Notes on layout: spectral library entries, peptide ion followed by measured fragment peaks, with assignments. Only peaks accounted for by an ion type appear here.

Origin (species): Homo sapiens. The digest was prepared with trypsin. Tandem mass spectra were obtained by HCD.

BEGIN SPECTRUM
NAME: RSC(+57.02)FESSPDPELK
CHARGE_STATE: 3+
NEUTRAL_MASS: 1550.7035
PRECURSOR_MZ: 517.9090
m/z | Rel. Int. | annotation
120.081 | 65 | Imm-F
129.102 | 14 | y1-H2O
130.086 | 4 | y1-NH3
147.112 | 9 | y1
185.092 | 9 | internal SP
202.589 | 8 | b3(2+)
213.087 | 17 | internal PD
227.102 | 17 | internal PE
260.196 | 23 | y2
277.118 | 5 | internal FE
340.186 | 15 | internal PEL
349.689 | 38 | y6(2+)
375.155 | 6 | b6-H2O(2+)
376.175 | 6 | a3
404.170 | 61 | b3
439.181 | 14 | internal PDPE
486.291 | 100 | y4
523.243 | 22 | a4
551.238 | 60 | b4
601.317 | 12 | y5
652.285 | 11 | a5
680.280 | 45 | b5
698.370 | 68 | y6
739.317 | 6 | a6
749.301 | 37 | b6-H2O
767.312 | 20 | b6
785.402 | 13 | y7
826.349 | 11 | a7
836.333 | 7 | b7-H2O
854.344 | 17 | b7
872.433 | 23 | y8
END SPECTRUM
Reliability: almost certain, 99%

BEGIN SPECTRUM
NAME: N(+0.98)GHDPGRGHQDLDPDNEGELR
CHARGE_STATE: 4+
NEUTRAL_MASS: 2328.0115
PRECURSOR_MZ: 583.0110
m/z | Rel. Int. | annotation
175.119 | 20 | y1
213.087 | 25 | internal DP
253.093 | 16 | internal HD
288.203 | 47 | y2
310.115 | 26 | b3
327.130 | 15 | internal PDN
391.498 | 21 | b11(3+)
407.132 | 17 | b4-H2O
425.141 | 98 | b4
456.708 | 20 | y8-NH3(2+)
465.219 | 25 | y8(2+)
467.536 | 31 | b13(3+)
474.267 | 100 | y4
586.746 | 31 | b11(2+)
603.311 | 34 | y5
643.289 | 26 | b12(2+)
691.801 | 14 | b13-H2O(2+)
692.291 | 20 | b13-NH3(2+)
700.329 | 14 | y6-NH3
700.800 | 99 | b13(2+)
717.355 | 51 | y6
806.841 | 13 | b15(2+)
815.353 | 20 | y7-NH3
832.375 | 15 | y7
912.405 | 29 | y8-NH3
929.427 | 31 | y8
END SPECTRUM
Reliability: almost certain, 99%